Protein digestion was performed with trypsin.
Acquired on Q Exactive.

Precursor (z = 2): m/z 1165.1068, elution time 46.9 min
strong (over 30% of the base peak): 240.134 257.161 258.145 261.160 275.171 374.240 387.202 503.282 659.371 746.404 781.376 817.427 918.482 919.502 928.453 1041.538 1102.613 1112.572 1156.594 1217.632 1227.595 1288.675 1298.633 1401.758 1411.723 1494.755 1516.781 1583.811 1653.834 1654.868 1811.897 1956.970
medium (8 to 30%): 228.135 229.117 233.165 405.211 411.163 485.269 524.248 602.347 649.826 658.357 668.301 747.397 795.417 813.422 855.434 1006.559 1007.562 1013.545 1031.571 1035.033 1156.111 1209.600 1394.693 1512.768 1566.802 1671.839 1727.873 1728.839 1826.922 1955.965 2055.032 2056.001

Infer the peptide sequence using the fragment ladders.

The precursor, m/z 1165.1068 with charge state 2+, has neutral mass 2328.199 Da.

y ladder from the C-terminus, baseline water + proton = 19.018:
y2 275.171: +256.153 = a gap, perhaps K + Q
y3 374.240: +99.069 = V
y4 503.282: +129.042 = E
y5 602.347: +99.065 = V
y6 659.371: +57.024 = G
y7 746.404: +87.033 = S
y9 918.482: +172.078 = a gap, perhaps A + T
y10 1031.571: +113.089 = L/I
y11 1102.613: +71.042 = A
y12 1217.632: +115.019 = D
y13 1288.675: +71.043 = A
y14 1401.758: +113.083 = L/I
y15 1516.781: +115.023 = D
y16 1653.834: +137.053 = H
y18 1811.897: +158.063 = a gap, perhaps A + S, or G + T
MH+ minus the last y ion: 517.31 = an open gap

b series, read from the N-terminus, beginning at a proton (1.007):
b2 261.160: +260.153 = a gap, perhaps F + L/I
b4 405.211: +144.051 = a gap, perhaps G + S
b ion 813.422: +408.211 = an open gap
b ion 928.453: +115.031 = D
b ion 1041.538: +113.085 = L/I
b ion 1112.572: +71.034 = A
b ion 1227.595: +115.023 = D
b ion 1298.633: +71.038 = A
b ion 1411.723: +113.090 = L/I
b ion 1512.768: +101.045 = T
b ion 1583.811: +71.043 = A
b ion 1727.873: +144.062 = a gap, perhaps G + S
b ion 1826.922: +99.049 = V
b ion 1955.965: +129.043 = E
b ion 2055.032: +99.067 = V
Delta (MH+ - H2O - last b): 256.16 = a gap, perhaps K + Q

The complement of y 1811.897 lies 113.11 from b 405.211: L/I

These singly charged ions give only part of the sequence: <260.153><144.051>L<158.063>HDLADALTASGVEV<256.153>. Leu and Ile weigh the same, so both are written L.

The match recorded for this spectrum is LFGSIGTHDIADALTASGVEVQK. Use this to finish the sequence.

260.153: LF, 260.152 by calculation
144.051: GS, 144.053 by calculation
158.063: GT, 158.069 by calculation
256.153: QK, 256.154 by calculation
Whole peptide: calculated 2328.196 Da, measured 2328.199.

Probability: 99%
Fragment annotation:
228.135 int(VQ)
229.117 int(DI)
233.165 a2
257.161 y2-H2O
258.145 y2-NH3
261.160 b2
275.171 y2
374.240 y3
387.202 b4-H2O
405.211 b4
411.163 int(GTHD)
485.269 y4-H2O
503.282 y4
602.347 y5
649.826 b13(2+)
658.357 b7-H2O
659.371 y6
746.404 y7
795.417 b8-H2O
813.422 b8
855.434 b18-H2O(2+)
918.482 y9
928.453 b9
1013.545 a10
1031.571 y10
1035.033 y21(2+)
1041.538 b10
1102.613 y11
1112.572 b11
1156.111 p-H2O(2+)
1156.594 p-NH3(2+)
1209.600 b12-H2O
1217.632 y12
1227.595 b12
1288.675 y13
1298.633 b13
1401.758 y14
1411.723 b14
1494.755 b15-H2O
1512.768 b15
1516.781 y15
1583.811 b16
1653.834 y16
1727.873 b18
1811.897 y18
1826.922 b19
1955.965 b20
1956.970 b20 iso1
2055.032 b21